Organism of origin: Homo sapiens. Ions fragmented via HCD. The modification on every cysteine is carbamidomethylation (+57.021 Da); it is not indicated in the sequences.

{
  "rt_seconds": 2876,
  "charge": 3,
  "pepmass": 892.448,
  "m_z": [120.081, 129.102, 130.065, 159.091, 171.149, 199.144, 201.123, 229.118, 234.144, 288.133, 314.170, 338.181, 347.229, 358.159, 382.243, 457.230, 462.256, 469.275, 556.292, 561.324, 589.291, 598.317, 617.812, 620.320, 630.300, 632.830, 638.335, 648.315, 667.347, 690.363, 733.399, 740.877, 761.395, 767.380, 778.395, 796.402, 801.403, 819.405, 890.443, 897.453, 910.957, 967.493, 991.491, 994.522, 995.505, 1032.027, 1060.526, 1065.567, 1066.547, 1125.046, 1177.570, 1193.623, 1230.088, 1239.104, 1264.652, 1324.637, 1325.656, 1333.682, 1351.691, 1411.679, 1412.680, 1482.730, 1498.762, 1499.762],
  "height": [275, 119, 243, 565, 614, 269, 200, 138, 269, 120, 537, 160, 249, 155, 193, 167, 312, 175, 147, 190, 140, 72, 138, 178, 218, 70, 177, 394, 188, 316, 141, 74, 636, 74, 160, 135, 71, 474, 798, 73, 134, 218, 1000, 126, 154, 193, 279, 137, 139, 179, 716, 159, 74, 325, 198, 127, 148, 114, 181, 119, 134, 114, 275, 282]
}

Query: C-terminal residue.
Lysine (K)

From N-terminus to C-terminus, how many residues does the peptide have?
22 residues long.

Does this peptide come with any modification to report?
Affirmative: oxidation on M4.

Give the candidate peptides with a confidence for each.
IWKM(ox)YKQAQASFWTAEEVDLSK
Chance of being right: 0.99
Close rivals: none close

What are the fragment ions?
234.144: y2, 347.229: y3, 462.256: y4, 561.324: y5, 690.363: y6, 819.405: y7, 890.443: y8, 991.491: y9, 1177.570: y10, 589.291: y10++, 1324.637: y11, 1411.679: y12, 1482.730: y13, 994.522: b7, 1065.567: b8, 1193.623: b9, 1264.652: b10, 632.830: b10++, 1351.691: b11, 1498.762: b12, 129.102: y1-H2O, 801.403: y7-H2O, 1333.682: b11-H2O, 667.347: b11-H2O++, 740.877: b12-H2O++, 201.123: internal LS, 229.118: internal EV, 288.133: internal WT, 358.159: internal EEV, 457.230: internal EVDL, 120.081: Imm-F, 159.091: Imm-W, 1412.680: y12 13C, 1499.762: b12 13C

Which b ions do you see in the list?
b7, b8, b9, b10, b11 and b12.

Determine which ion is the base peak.
You are looking at y9 at m/z 991.491, which corresponds to the last 9 residues (TAEEVDLSK), charge 1+.

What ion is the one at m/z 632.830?
The signal at m/z 632.830 is annotated b10++: the first 10 residues (IWKMYKQAQA), charge 2+.

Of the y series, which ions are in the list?
y2, y3, y4, y5, y6, y7, y8, y9, y10, y11, y12 and y13.